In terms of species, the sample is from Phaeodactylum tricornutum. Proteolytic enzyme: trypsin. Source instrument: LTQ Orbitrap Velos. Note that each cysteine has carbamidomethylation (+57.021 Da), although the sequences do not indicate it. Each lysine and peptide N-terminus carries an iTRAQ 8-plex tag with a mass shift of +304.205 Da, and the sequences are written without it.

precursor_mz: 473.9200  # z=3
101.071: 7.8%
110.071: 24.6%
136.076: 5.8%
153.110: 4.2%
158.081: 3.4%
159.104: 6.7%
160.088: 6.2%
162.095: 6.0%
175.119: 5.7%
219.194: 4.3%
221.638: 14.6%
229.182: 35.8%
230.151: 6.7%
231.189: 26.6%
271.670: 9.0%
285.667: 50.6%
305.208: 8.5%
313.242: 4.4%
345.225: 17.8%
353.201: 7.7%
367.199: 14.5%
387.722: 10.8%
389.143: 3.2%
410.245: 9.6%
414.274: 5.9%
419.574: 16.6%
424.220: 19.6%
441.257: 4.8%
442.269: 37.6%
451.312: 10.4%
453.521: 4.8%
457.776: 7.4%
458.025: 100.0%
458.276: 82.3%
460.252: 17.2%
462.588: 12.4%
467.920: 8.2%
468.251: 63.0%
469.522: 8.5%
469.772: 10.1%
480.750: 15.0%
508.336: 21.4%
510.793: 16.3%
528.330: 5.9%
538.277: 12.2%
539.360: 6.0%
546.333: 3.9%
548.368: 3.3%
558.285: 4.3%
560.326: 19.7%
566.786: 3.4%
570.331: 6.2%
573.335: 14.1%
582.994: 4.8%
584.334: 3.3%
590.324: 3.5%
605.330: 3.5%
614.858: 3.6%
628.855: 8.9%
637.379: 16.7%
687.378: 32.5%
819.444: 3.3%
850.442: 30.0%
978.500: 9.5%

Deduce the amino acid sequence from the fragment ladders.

With a charge of 3+, the precursor at m/z 473.9200 amounts to 1418.738 Da as a neutral molecule.

y ions, from the C-terminus, starting at water plus a proton (19.018):
y1 175.119: +156.101 = R
y3 345.225: +170.106 = tentatively A + V, or G + L/I, order unknown
y4 460.252: +115.027 = D
y5 573.335: +113.083 = L/I
y6 687.378: +114.043 = N
y7 850.442: +163.064 = Y
y8 978.500: +128.058 = Q
What remains between the final y ion and the whole peptide (MH+)? 441.25 = H with the terminal +304.21

b series, read from the N-terminus, starting from a proton (1.007):
b1 442.269: +441.262 = H with the terminal +304.21
b2 570.331: +128.062 = Q

Result: HQYNLD[170.106 Da]R, incomplete where a mass is shown. Each L may be isoleucine.

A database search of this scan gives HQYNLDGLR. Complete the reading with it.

- GL: calculated 170.106, observed 170.106
The peptide's calculated mass is 1418.757 Da.

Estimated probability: 90%
Fragment ions: 101.071 Imm-Q, 110.071 Imm-H, 136.076 Imm-Y, 175.119 y1, 221.638 b1++, 285.667 b2++, 345.225 y3, 367.199 b3++, 414.274 a1, 424.220 b4++, 442.269 b1, 460.252 y4, 467.920 p-H2O+++, 468.251 p-NH3+++, 480.750 y8-H2O++, 538.277 b6++, 566.786 b7++, 570.331 b2, 573.335 y5, 687.378 y6, 850.442 y7, 978.500 y8